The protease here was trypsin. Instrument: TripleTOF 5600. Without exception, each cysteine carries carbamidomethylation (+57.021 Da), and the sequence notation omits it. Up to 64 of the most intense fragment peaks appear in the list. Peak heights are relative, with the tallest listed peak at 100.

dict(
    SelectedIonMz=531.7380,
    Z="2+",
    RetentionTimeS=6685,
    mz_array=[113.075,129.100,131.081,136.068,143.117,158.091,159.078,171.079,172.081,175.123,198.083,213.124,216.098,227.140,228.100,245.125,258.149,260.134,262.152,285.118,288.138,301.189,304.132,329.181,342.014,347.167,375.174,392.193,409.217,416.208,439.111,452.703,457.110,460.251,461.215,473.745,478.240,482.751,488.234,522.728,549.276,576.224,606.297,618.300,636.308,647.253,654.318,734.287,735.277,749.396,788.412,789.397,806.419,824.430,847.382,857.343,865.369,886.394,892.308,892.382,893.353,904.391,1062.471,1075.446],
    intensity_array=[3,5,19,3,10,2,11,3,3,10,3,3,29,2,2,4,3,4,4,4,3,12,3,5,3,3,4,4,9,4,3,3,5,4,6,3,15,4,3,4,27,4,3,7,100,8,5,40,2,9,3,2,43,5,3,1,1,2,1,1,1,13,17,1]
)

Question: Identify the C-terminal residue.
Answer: Arginine (R)

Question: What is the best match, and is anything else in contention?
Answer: SAGLSAS[Phospho]FSR, high, 90%

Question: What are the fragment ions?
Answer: 131.081 = a2; 158.091 = y1-NH3; 159.078 = b2; 216.098 = b3; 245.125 = y2-NH3; 262.152 = y2; 301.189 = a4; 329.181 = b4; 392.193 = y3-NH3; 409.217 = y3; 416.208 = b5; 452.703 = y8 2+; 478.240 = y4-H3PO4; 482.751 = p-H3PO4 2+; 522.728 = p-H2O 2+; 549.276 = y5-H3PO4; 576.224 = y4; 636.308 = y6-H3PO4; 647.253 = y5; 734.287 = y6; 749.396 = y7-H3PO4; 806.419 = y8-H3PO4; 847.382 = y7; 886.394 = y8-H2O; 904.391 = y8